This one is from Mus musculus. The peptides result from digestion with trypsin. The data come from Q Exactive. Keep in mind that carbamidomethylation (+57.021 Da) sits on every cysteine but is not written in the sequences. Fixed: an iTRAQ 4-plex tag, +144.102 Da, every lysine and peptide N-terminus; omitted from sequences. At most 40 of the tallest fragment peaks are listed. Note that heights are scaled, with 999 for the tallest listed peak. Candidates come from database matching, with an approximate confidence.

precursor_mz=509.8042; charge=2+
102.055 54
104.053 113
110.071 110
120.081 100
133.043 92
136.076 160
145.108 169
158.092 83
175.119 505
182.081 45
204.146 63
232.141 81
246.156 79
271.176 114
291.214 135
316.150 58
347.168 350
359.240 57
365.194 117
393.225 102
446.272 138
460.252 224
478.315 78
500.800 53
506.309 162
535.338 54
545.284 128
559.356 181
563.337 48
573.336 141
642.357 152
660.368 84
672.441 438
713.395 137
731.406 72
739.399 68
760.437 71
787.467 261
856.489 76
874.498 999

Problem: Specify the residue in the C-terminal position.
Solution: Arginine (R)

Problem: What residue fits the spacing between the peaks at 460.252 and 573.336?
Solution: Observed difference: 113.084. Matching residue: leucine or isoleucine (L/I). Residue mass: 113.084.

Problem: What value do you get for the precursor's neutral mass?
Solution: By the relation M = (m/z − 1.00728) × 2, M is 1017.594 Da.

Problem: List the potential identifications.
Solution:
#1 SDLLSAIR: secure, 99%

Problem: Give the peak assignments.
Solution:
m/z 175.119: y1 +R
m/z 359.240: y3 +AI
m/z 446.272: y4 +S
m/z 559.356: y5 +L
m/z 672.441: y6 +L
m/z 787.467: y7 +D
m/z 232.141: b1 +S
m/z 347.168: b2 +D
m/z 460.252: b3 +L
m/z 573.336: b4 +L
m/z 660.368: b5 +S
m/z 731.406: b6 +A
m/z 158.092: y1-NH3
m/z 271.176: y2-NH3
m/z 642.357: b5-H2O
m/z 713.395: b6-H2O
m/z 204.146: a1
m/z 500.800: prec-H2O^2
m/z 145.108: whole tag

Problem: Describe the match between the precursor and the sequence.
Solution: Calc. m/z 509.8043, error -0.2 ppm.

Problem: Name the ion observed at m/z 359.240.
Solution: The signal at m/z 359.240 corresponds to y3, namely the last 3 residues (AIR), charge 1+.

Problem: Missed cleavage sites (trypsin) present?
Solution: Missed sites: 0.